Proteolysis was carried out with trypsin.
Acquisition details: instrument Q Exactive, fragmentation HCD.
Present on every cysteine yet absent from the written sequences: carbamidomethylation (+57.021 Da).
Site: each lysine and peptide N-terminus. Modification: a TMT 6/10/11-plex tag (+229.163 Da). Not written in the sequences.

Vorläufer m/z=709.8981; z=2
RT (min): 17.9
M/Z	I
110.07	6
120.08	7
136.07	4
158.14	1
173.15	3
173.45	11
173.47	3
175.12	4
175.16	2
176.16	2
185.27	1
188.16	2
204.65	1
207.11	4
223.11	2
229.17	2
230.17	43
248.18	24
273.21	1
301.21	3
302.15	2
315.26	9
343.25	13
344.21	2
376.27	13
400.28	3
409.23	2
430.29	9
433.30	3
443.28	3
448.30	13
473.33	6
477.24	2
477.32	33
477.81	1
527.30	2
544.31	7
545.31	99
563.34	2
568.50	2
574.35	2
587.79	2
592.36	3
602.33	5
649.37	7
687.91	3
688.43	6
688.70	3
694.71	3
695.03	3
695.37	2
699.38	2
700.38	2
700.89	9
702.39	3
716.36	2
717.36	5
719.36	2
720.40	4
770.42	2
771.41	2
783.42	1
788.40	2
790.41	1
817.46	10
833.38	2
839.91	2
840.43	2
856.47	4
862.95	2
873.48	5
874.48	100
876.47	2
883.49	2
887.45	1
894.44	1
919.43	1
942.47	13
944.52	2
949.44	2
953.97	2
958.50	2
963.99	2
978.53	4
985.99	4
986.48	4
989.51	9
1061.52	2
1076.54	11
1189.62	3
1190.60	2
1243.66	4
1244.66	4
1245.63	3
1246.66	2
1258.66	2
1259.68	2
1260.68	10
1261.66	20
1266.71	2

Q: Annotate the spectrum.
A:
m/z 230.17: cleaved tag
m/z 315.26: a1
m/z 343.25: b1
m/z 376.27: y1
m/z 409.23: y6++
m/z 430.29: b2
m/z 477.32: y2
m/z 527.30: b3-H2O
m/z 545.31: b3
m/z 574.35: y3-H2O
m/z 592.36: y3
m/z 602.33: b4
m/z 649.37: y4
m/z 699.38: b5
m/z 700.89: prec-H2O++
m/z 702.39: y5-H2O
m/z 720.40: y5
m/z 770.42: b6
m/z 817.46: y6
m/z 856.47: y7-H2O
m/z 874.48: y7
m/z 942.47: b8
m/z 989.51: y8
m/z 1076.54: y9

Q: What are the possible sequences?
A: LSN[+0.9840]GPAGDTK - 99%

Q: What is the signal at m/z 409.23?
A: The ion y6++ accounts for m/z 409.23: the last 6 residues (PAGDTK), charge 2+.

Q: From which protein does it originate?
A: Isoleucine--tRNA ligase, cytoplasmic (At4g10320, F4JLM5), residues 277 to 286; number of other genes with the same peptide: 4.

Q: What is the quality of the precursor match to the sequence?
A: m/z (calc) = 709.8982; error = -0.1 ppm.

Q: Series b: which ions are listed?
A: b1, b2, b3, b4, b5, b6 and b8.